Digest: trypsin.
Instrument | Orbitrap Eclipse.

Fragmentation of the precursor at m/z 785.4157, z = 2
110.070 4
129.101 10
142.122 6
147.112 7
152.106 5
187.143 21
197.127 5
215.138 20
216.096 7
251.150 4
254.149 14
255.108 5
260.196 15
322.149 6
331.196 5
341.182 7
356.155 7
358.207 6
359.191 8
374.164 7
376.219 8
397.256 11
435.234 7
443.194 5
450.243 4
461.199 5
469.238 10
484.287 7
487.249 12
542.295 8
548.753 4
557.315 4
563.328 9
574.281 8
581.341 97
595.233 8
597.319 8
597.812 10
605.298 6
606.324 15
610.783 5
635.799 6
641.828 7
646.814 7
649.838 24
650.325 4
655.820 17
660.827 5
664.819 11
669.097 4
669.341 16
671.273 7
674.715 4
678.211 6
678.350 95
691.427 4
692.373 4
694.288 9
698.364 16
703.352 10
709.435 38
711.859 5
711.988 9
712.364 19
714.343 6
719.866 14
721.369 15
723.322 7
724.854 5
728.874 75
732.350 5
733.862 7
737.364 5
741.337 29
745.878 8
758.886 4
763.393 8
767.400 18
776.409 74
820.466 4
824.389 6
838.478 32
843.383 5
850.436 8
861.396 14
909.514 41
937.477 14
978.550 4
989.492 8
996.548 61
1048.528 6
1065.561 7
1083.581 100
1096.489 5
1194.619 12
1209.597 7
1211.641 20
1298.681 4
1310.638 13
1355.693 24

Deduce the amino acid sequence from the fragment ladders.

The 2+ precursor at m/z 785.4157 corresponds to a neutral mass of 1568.817 Da.

The y series goes from the C-terminus, and its starting value is water plus a proton (19.018):
y1 147.112: +128.094 = K
y2 260.196: +113.084 = L/I
y3 397.256: +137.060 = H
y4 484.287: +87.031 = S
y5 581.341: +97.054 = P
y6 709.435: +128.094 = K
y7 838.478: +129.043 = E
y8 909.514: +71.036 = A
y9 996.548: +87.034 = S
y10 1083.581: +87.033 = S
y11 1211.641: +128.060 = Q
y12 1298.681: +87.040 = S
y13 1355.693: +57.012 = G
Last y ion to whole peptide (MH+): 214.13 = a gap (could be L/I + T, in either order)

b ions, from the N-terminus, starting at a proton (1.007):
b2 215.138: +214.131 = a gap (could be L/I + T, in either order)
b4 359.191: +144.053 = a gap (could be G + S, in either order)
b5 487.249: +128.058 = Q
b6 574.281: +87.032 = S
b8 732.350: +158.069 = a gap (could be A + S, or G + T, in either order)
b9 861.396: +129.046 = E
b10 989.492: +128.096 = K
b 1310.638: +321.146 = residues not identified by this step
Taking water and the last b ion from MH+ leaves 241.18 = a gap (could be K + L/I, in either order)

These steps get as far as (214.131 Da)GSQSSAEKPSHLK, leaving the gaps open. Read L as L or I.

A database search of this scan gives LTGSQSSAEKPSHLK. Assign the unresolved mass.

The gap of 214.131 is LT, calculated 214.132.
Its calculated mass is 1568.816 Da, and the precursor gives 1568.817.

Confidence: 0.99
Peak identities: 1083.581 is y10; 581.341 is y5; 678.350 is y13^2+; 728.874 is y14^2+; 776.409 is p-H2O^2+; 996.548 is y9; 909.514 is y8; 709.435 is y6; 838.478 is y7; 649.838 is y12^2+; 1355.693 is y13; 187.143 is a2; 1211.641 is y11; 215.138 is b2; 712.364 is b14^2+; 655.820 is b13^2+; 669.341 is y13-H2O^2+; 260.196 is y2; 606.324 is y11^2+; 861.396 is b9; 719.866 is y14-H2O^2+; 254.149 is b3-H2O; 1310.638 is b13; 1194.619 is y11-NH3; 487.249 is b5; 397.256 is y3; 597.812 is y11-NH3^2+; 703.352 is b14-H2O^2+; 129.101 is y1-H2O; 469.238 is b5-H2O; 563.328 is y5-H2O; 989.492 is b10; 359.191 is b4; 597.319 is y11-H2O^2+; 574.281 is b6; 542.295 is y10^2+; 646.814 is b13-H2O^2+; 484.287 is y4; 341.182 is b4-H2O; 435.234 is PSHL internal; 1065.561 is y10-H2O; 374.164 is TGSQ internal; 216.096 is SQ internal; 147.112 is y1; 322.149 is PSH internal; 714.343 is b8-H2O; 732.350 is b8; 197.127 is b2-H2O; 331.196 is a4; 843.383 is b9-H2O; 450.243 is KPSH internal; 251.150 is HL internal; 110.070 is immonium H; 820.466 is y7-H2O; 691.427 is y6-H2O; 1298.681 is y12; 978.550 is y9-H2O